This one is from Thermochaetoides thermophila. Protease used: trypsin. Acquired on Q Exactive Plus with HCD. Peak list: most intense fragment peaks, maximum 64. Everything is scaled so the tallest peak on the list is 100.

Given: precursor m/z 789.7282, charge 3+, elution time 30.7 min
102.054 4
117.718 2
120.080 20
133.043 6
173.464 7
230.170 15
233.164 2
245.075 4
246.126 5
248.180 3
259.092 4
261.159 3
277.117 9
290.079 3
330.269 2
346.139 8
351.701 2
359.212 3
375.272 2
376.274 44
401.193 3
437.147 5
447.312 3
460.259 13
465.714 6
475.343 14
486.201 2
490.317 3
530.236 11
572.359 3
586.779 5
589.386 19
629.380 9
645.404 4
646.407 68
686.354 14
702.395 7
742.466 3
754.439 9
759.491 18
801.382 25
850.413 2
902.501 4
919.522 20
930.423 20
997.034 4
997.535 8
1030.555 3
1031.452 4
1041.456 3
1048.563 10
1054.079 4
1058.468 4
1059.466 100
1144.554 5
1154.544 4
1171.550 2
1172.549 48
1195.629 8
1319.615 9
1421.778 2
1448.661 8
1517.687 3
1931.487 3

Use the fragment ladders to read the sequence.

Precursor record: m/z 789.7282 | charge 3+ | neutral mass 2366.163 Da.

y-ion series, C-terminus onward, starting at 19.018 (water plus a proton):
y1 376.274: +357.256 = K(+229.16)
y2 475.343: +99.069 = V
y3 589.386: +114.043 = N
y4 646.407: +57.021 = G
y5 759.491: +113.084 = L/I
y6 919.522: +160.031 = C(+57.02)
y7 1048.563: +129.041 = E
y8 1195.629: +147.066 = F
Spacing between the final y ion and MH+: 1171.54 = a gap of unknown composition

Beginning at a proton (1.007), read the b ions from the N-terminus:
b1 359.212: +358.205 = E with the terminal +229.16
b2 460.259: +101.047 = T
b4 686.354: +226.095 = a gap that could be E + P
b5 801.382: +115.028 = D
b6 930.423: +129.041 = E
b7 1059.466: +129.043 = E
b8 1172.549: +113.083 = L/I
b9 1319.615: +147.066 = F
b10 1448.661: +129.046 = E

Reading, N- to C-terminus: (tmt)-ET<gap 226.095>DEELFEC(cam)LGNVK(tmt) (unresolved stretches are given as masses). I and L are not distinguished.

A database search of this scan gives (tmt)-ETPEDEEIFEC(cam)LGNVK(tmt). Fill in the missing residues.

The gap of 226.095 is PE, calculated 226.095.
Calculated mass 2366.172 Da; observed 2366.163 Da.

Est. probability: 0.99
Labelled peaks: Imm-E = 102.054; Imm-F = 120.080; Imm-C(cam) = 133.043; whole tag = 230.170; internal IF-CO = 233.164; internal ED = 245.075; internal EE = 259.092; internal IF = 261.159; internal FE = 277.117; internal EC(cam) = 290.079; b1+ = 359.212; y1+ = 376.274; internal FEC(cam) = 437.147; b2+ = 460.259; y2+ = 475.343; y3-NH3+ = 572.359; y3+ = 589.386; y4-NH3+ = 629.380; y4+ = 646.407; b4+ = 686.354; y5-NH3+ = 742.466; y5+ = 759.491; b5+ = 801.382; y6-NH3+ = 902.501; y6+ = 919.522; b6+ = 930.423; y7-H2O+ = 1030.555; b7-H2O+ = 1041.456; y7+ = 1048.563; b7+ = 1059.466; a8+ = 1144.554; b8-H2O+ = 1154.544; b8+ = 1172.549; y8+ = 1195.629; b9+ = 1319.615; b10+ = 1448.661